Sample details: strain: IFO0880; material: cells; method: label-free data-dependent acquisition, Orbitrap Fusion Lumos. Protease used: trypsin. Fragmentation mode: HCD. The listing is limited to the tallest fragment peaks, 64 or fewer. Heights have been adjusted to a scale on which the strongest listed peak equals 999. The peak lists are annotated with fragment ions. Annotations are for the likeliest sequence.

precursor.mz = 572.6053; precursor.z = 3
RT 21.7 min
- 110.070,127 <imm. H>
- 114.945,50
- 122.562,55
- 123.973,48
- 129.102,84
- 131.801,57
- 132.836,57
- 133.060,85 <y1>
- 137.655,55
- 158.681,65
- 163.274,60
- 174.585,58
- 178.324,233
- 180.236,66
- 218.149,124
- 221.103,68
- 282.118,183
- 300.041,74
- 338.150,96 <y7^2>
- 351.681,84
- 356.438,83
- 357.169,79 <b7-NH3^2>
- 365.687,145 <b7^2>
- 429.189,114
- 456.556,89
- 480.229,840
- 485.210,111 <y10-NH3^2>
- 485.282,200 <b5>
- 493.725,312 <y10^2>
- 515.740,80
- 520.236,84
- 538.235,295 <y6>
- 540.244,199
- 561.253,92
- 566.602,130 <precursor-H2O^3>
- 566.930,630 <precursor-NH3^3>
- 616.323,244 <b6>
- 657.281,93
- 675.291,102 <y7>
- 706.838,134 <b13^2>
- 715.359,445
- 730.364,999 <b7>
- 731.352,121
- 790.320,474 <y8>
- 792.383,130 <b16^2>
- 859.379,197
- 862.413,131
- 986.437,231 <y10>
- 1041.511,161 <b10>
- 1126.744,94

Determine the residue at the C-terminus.
That is asparagine (N).

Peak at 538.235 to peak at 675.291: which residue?
The residue matching the gap of 137.056 is histidine (H), residue mass 137.059.

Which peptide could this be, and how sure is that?
TRGVAMNPVDHPHGGGN (confident, 99%)

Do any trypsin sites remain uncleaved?
Missed after R2; count 1.

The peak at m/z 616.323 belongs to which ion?
m/z 616.323 is assigned as b6, that is, the first 6 residues (TRGVAM), charge 1+.